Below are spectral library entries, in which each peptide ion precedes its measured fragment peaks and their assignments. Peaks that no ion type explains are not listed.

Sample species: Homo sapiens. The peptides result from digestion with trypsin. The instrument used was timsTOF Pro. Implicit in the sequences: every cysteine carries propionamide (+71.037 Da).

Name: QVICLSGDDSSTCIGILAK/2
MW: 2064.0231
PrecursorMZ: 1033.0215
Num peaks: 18
324.188 2 b3-NH3
331.235 5 y3
487.274 2 a4
501.341 11 y5
515.270 2 b4
614.418 4 y6
628.347 7 b5
697.368 9 b6-H2O
715.387 5 b6
772.406 3 b7
862.919 3 y16²⁺
976.550 8 y9
1350.656 5 y13
1351.659 5 y13 isotope
1437.678 13 y14
1819.914 3 y17-H2O
1837.920 9 y17
2065.028 100 precursor
Probability correct: 99%

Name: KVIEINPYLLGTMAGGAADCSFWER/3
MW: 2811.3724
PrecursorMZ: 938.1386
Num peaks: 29
488.247 7 internal INPY
490.243 32 y3
535.822 33 b9²⁺
542.727 9 y8²⁺
578.241 7 y9²⁺
583.375 30 b5
592.359 24 b10²⁺
637.320 19 y4
697.420 52 b6
724.333 23 y5
728.396 13 b13-NH3²⁺
772.431 11 b14²⁺
794.466 14 b7
829.450 8 b16²⁺
898.386 47 y6
929.545 27 a8
957.540 33 b8
1013.409 50 y7
1053.601 8 b9-NH3
1070.620 89 b9
1084.450 73 y8
1155.491 30 y9
1183.695 7 b10
1212.502 57 y10
1240.727 36 b11
1269.525 100 y11
1323.767 34 b12-H2O
1340.572 74 y12
1341.770 42 b12
Probability correct: 99%